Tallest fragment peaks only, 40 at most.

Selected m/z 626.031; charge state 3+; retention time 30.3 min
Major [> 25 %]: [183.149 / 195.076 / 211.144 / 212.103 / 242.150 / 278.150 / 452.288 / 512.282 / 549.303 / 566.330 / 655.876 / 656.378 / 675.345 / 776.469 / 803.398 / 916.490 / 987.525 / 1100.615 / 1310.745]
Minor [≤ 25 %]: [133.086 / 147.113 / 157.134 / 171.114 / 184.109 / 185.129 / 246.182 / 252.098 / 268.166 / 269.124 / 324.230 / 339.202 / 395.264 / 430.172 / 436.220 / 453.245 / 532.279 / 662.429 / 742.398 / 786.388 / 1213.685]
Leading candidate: NPGLALPLIALQYHEVK
Confidence: 0.99
Modified residues: none
Formula: C88H142N22O23
Theoretical neutral mass: 1875.0618 Da
Bonds covered: 13 of 16
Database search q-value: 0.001
Protein: Major capsid protein (MCP, A0A059V7K8)
Location: 83-99
Order taken from the database: N1-P2, L4-A5, H14-E15
Matched peaks: 147.11: y1; 157.13: int. LA-CO; 171.11: int. GL; 183.15: int. LP-CO; 184.11: a2; 185.13: int. LA; 195.08: b2-NH3; 211.14: int. LP; 212.10: b2; 242.15: int. LQ; 246.18: y2; 252.10: b3-NH3; 268.17: int. PGL; 269.12: b3; 324.23: int. LPL; 339.20: int. PGLA; 395.26: int. LALP; 430.17: int. YHE; 436.22: b5-NH3; 452.29: int. PGLAL; 453.25: b5; 512.28: y4; 549.30: b6-NH3; 566.33: b6; 655.88: y11^2; 656.38: y11^2 iso1; 675.35: y5; 776.47: b8; 803.40: y6; 916.49: y7; 987.53: y8; 1100.62: y9; 1213.69: y10; 1310.75: y11

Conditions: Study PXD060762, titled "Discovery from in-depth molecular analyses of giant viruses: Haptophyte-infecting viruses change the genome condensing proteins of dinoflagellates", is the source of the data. In terms of species, the sample is from Prymnesium kappa virus. Experimental condition: strain: RF02; material: purified virions. Proteolysis: trypsin. Fragmentation by HCD; spectra measured on Orbitrap Exploris 240.